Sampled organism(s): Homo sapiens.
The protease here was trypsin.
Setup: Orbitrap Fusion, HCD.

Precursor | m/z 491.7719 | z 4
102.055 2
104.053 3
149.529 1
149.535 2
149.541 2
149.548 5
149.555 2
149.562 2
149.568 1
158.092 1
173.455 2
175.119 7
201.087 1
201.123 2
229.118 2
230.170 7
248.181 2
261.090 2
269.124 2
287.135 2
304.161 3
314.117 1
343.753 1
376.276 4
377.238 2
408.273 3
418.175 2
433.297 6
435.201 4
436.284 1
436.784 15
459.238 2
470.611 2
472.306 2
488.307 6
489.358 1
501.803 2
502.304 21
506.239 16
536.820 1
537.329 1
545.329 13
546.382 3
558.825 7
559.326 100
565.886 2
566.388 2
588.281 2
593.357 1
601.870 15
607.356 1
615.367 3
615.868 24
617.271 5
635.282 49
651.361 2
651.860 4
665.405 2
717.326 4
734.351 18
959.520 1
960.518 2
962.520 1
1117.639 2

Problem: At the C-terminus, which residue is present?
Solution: Residue: arginine (R).

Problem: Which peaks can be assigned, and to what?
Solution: 175.119 y1 +R, 304.161 y2 +E, 435.201 y3 +M, 506.239 y4 +A, 635.282 y5 +E, 734.351 y6 +V, 343.753 b2^2 +[+229.1629]-VK[+229.1629], 408.273 b3^2 +E, 436.784 b4^2 +G, 502.304 b5^2 +M, 1117.639 b6 +N, 559.326 b6^2, 615.868 b7^2 +I, 665.405 b8^2 +V, 158.092 y1-NH3, 287.135 y2-NH3, 418.175 y3-NH3, 617.271 y5-H2O, 717.326 y6-NH3, 607.356 b7-NH3^2, 201.087 internal EA, 201.123 internal VE-CO, 229.118 internal VE, 261.090 internal ME, 102.055 imm. E, 104.053 imm. M, 230.170 intact tag

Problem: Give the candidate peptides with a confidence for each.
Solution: [+229.1629]-VK[+229.1629]EGMNIVEAMER (prob. 99%)